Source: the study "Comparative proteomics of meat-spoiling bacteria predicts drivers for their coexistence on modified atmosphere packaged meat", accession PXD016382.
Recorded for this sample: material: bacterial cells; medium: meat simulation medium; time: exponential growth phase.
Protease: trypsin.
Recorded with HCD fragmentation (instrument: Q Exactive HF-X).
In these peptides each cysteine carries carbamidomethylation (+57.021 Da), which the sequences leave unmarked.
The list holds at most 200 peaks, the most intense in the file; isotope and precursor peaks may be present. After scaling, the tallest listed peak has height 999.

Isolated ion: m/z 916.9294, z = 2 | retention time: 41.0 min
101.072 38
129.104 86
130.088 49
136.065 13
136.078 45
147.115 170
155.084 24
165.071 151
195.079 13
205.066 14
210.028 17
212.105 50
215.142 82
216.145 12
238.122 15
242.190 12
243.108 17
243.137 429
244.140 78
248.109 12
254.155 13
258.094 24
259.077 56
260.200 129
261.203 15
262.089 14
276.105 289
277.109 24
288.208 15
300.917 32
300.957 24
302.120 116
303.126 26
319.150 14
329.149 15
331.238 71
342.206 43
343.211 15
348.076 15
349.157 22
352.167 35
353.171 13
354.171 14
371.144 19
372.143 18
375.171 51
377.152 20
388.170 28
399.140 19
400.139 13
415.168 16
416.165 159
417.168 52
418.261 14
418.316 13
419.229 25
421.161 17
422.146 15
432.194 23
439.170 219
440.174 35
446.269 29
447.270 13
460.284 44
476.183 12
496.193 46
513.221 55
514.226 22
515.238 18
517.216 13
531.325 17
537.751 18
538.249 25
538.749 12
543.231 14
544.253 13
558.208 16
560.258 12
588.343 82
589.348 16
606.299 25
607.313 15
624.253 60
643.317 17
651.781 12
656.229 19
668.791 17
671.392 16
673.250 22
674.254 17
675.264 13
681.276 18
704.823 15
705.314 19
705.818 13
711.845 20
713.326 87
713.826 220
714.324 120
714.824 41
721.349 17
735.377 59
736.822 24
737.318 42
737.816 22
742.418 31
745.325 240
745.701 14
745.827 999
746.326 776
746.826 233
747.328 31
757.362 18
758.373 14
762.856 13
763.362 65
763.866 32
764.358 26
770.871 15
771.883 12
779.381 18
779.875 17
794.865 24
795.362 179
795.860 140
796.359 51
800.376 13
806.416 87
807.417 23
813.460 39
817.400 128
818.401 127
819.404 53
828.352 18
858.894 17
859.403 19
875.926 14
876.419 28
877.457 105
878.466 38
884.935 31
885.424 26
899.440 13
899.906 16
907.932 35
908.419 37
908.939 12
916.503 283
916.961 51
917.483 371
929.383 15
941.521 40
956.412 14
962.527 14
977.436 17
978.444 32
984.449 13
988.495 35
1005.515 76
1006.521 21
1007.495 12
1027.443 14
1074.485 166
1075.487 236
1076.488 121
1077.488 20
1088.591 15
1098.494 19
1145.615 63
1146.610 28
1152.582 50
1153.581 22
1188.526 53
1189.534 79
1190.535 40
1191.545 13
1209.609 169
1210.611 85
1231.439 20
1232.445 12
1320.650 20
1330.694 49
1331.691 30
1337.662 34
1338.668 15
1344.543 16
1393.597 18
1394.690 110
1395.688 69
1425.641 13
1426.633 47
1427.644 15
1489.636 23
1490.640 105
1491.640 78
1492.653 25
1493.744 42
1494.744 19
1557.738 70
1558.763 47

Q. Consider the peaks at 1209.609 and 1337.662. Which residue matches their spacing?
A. A difference of 128.053 is observed; it matches glutamine (Q), residue mass 128.059.

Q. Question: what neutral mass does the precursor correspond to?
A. The value is 1831.844 Da, the product of (m/z − 1.00728) and 2.

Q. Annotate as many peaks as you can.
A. 147.12 (y1), 260.20 (y2), 331.24 (y3), 460.28 (y4), 531.33 (y5), 588.34 (y6), 735.38 (y7), 806.42 (y8), 877.46 (y9), 1005.52 (y10), 1152.58 (y11), 1209.61 (y12), 1337.66 (y13), 1394.69 (y14), 1557.74 (y15), 779.38 (y15^2), 276.11 (b2), 439.17 (b3), 496.19 (b4), 624.25 (b5), 681.28 (b6), 828.35 (b7), 956.41 (b8), 1027.44 (b9), 1098.49 (b10), 129.10 (y1-18), 130.09 (y1-17), 242.19 (y2-18), 742.42 (y8-64), 813.46 (y9-64), 941.52 (y10-64), 988.50 (y10-17), 1088.59 (y11-64), 1145.62 (y12-64), 1320.65 (y13-17), 1330.69 (y14-64), 770.87 (y15-17^2), 212.11 (b2-64), 258.09 (b2-18), 259.08 (b2-17), 375.17 (b3-64), 421.16 (b3-18), 422.15 (b3-17), 432.19 (b4-64), 248.11 (a2), 884.94 (precursor-64^2), 907.93 (precursor-18^2), 908.42 (precursor-17^2), 329.15 (internal GAEA), 349.16 (internal QYG), 101.07 (Imm-Q), 136.08 (Imm-Y), 261.20 (y2 isotope), 277.11 (b2 isotope), 440.17 (b3 isotope), 589.35 (y6 isotope), 807.42 (y8 isotope), 878.47 (y9 isotope), 1006.52 (y10 isotope), 1146.61 (y12-64 isotope), 1153.58 (y11 isotope), 1210.61 (y12 isotope), 1331.69 (y14-64 isotope), 1338.67 (y13 isotope), 1395.69 (y14 isotope)

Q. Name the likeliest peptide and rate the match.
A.
1. M(+15.99)QYGQGFQAAM(+15.99)GAEAIK (0.99)

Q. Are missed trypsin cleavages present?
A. There are none.

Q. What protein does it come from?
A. DNA-directed RNA polymerase subunit beta' (rpoC, A0AAW9JXY1, Carnobacterium maltaromaticum), residues 160 to 176.

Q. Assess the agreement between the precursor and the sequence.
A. Calculated m/z 916.9189 implies an error of +11.4 ppm.